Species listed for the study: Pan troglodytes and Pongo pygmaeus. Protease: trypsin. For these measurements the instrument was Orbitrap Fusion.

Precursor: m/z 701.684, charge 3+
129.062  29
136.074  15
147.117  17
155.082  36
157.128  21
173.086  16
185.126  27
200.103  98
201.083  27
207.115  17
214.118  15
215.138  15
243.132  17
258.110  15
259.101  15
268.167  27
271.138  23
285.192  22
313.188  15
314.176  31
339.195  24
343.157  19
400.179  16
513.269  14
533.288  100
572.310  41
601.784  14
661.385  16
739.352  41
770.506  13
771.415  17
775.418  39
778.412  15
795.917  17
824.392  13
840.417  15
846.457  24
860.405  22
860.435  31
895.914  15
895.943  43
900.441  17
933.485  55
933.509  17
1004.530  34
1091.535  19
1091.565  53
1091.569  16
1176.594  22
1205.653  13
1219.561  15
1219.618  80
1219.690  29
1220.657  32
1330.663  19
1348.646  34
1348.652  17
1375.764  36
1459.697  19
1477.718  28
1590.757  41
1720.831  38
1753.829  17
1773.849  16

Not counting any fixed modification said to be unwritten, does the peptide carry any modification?
No modifications to list.

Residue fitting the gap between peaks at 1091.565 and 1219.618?
A gap of 128.053 fits glutamine (Q), residue mass 128.059.

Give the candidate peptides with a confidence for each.
1. GAALAELEEQSASANKPNFR, secure

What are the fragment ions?
b3 = 200.103 | EQ internal = 258.110 | a4 = 285.192 | b4 = 313.188 | b6 = 513.269 | y4 = 533.288 | y5 = 661.385 | y13²⁺ = 739.352 | y6 = 775.418 | y7 = 846.457 | y15²⁺ = 860.405 | y16²⁺ = 895.943 | y8 = 933.485 | y9 = 1004.530 | y10 = 1091.565 | y11 = 1219.618 | y12-H2O = 1330.663 | y12 = 1348.652 | y13-H2O = 1459.697 | y13 = 1477.718 | y14 = 1590.757 | y16-NH3 = 1773.849

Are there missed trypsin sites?
None.

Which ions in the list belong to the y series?
y4, y5, y6, y7, y8, y9, y10, y11, y12, y13, y14, y15 and y16.